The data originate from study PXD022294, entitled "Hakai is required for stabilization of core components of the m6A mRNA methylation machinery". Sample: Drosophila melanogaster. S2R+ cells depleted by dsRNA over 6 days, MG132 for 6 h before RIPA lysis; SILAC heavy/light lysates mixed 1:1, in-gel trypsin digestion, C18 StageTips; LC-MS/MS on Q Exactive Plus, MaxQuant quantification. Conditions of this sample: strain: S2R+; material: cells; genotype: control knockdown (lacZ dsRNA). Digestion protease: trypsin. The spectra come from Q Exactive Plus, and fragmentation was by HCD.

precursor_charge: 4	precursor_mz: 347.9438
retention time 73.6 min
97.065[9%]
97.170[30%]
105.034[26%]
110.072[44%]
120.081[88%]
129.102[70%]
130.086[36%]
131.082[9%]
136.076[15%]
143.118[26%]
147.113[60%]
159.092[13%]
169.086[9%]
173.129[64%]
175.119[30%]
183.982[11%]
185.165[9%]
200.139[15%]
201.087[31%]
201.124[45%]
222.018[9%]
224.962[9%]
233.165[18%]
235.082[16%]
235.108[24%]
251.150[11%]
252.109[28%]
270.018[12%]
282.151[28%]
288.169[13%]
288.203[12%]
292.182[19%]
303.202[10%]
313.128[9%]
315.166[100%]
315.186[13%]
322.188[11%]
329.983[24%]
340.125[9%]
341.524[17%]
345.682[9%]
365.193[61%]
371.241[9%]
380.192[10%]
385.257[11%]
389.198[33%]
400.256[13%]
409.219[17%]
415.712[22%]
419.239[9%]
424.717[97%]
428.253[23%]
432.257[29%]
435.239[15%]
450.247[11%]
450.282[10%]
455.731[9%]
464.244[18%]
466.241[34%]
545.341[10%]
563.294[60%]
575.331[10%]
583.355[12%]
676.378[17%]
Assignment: SINLIASDHYKK
Posterior probability: 99%
PTMs: none; Theoretical neutral mass: 1387.7460 Da; Bond coverage: 8 of 11; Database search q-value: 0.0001
Marked peaks: 110.072 is imm(H), 129.102 is y1-H2O, 130.086 is y1-NH3, 136.076 is imm(Y), 147.113 is y1, 173.129 is a2, 201.124 is b2, 288.169 is y4^2+, 315.166 is b3, 340.125 is internal SDH, 345.682 is y5^2+, 380.192 is y6-H2O^2+, 389.198 is y6^2+, 400.256 is a4, 415.712 is y7-H2O^2+, 424.717 is y7^2+, 428.253 is b4, 575.331 is y4